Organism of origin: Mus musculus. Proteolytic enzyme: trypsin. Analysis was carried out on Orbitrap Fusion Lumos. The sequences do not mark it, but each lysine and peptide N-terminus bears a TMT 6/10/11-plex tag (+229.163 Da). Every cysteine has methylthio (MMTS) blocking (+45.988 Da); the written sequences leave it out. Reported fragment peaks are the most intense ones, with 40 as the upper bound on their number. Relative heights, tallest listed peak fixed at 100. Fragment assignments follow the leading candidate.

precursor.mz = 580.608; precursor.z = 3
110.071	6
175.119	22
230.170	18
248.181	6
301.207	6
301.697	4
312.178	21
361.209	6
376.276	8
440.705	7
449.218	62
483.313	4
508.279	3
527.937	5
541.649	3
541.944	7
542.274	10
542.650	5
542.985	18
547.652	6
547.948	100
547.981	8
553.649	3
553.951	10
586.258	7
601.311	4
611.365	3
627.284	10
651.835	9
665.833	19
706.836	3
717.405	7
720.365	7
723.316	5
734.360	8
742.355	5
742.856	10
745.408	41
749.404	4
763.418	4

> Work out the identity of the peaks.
[(547.95, "precursor-H3PO4+++"), (449.22, "y7++"), (745.41, "b5-H3PO4"), (175.12, "y1"), (312.18, "y2"), (665.83, "b10-H3PO4++"), (230.17, "intact tag"), (627.28, "y5"), (734.36, "b11-H3PO4++"), (440.71, "y7-NH3++"), (301.21, "b1"), (110.07, "immonium H"), (601.31, "b9-H3PO4++"), (483.31, "b3-H3PO4"), (508.28, "b7-H3PO4++")]

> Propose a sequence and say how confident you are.
ALS(ph)FDNRGEEHR
Estimated probability: 0.99